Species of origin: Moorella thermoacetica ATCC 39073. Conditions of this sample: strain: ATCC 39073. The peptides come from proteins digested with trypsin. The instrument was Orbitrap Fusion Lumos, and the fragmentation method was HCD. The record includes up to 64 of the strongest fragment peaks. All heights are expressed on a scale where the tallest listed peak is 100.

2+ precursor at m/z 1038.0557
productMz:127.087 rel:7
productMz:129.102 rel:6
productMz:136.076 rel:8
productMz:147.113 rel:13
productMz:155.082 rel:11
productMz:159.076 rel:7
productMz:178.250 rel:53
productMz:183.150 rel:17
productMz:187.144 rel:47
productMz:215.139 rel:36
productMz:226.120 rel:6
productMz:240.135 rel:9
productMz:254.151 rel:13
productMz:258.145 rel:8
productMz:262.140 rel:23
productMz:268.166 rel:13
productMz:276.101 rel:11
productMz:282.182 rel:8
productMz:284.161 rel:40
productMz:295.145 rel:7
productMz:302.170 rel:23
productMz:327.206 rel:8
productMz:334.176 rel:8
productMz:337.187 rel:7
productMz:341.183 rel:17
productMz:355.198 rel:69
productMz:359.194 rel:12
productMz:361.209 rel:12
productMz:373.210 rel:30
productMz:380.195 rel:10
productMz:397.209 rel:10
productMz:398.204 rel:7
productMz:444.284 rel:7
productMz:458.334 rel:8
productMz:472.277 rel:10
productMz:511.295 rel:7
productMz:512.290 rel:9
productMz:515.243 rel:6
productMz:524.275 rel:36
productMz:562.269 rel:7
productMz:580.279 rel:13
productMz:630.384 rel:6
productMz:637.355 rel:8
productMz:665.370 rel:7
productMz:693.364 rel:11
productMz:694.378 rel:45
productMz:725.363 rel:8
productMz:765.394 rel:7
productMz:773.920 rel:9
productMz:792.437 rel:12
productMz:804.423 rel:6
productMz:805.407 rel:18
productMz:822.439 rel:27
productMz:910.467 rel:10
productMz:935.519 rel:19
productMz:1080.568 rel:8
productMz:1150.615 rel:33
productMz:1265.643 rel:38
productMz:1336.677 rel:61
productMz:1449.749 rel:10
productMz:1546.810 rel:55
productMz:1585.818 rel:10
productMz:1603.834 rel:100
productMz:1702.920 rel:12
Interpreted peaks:
  147.113 y1 +K
  262.140 y2 +D
  361.209 y3 +V
  524.275 y4 +Y
  637.355 y5 +L
  694.378 y6 +G
  822.439 y7 +Q
  935.519 y8 +L
  1150.615 y10 +NT
  1265.643 y11 +D
  1336.677 y12 +A
  1449.749 y13 +I
  1546.810 y14 +P
  773.920 y14(2+)
  1603.834 y15 +G
  1702.920 y16 +V
  215.139 b2 +TL
  302.170 b3 +S
  373.210 b4 +A
  472.277 b5 +V
  129.102 y1-H2O
  804.423 y7-H2O
  805.407 y7-NH3
  765.394 y14-NH3(2+)
  1585.818 y15-H2O
  284.161 b3-H2O
  355.198 b4-H2O
  511.295 b6-H2O
  187.144 a2
  444.284 a5
  127.087 internal-GP-CO
  155.082 internal-GP
  159.076 internal-SA
  240.135 internal-SAV-H2O
  254.151 internal-VGP
  258.145 internal-SAV
  268.166 internal-GPI
  282.182 internal-PIA
  334.176 internal-GLY
  397.209 internal-PIAD
  136.076 Imm-Y
Peptide candidates: {"TLSAVGPIADNTLQGLYVDK": "almost certain, 99%"}
PTMs: none | Molecular formula: C92H151N23O31 | Precursor mass error: +1.1 ppm | Matched intensity: 78% | Bonds covered: 17 of 19 | Measured neutral mass: 2074.097 Da | Stretches of unproven order: T1-L2, N11-T12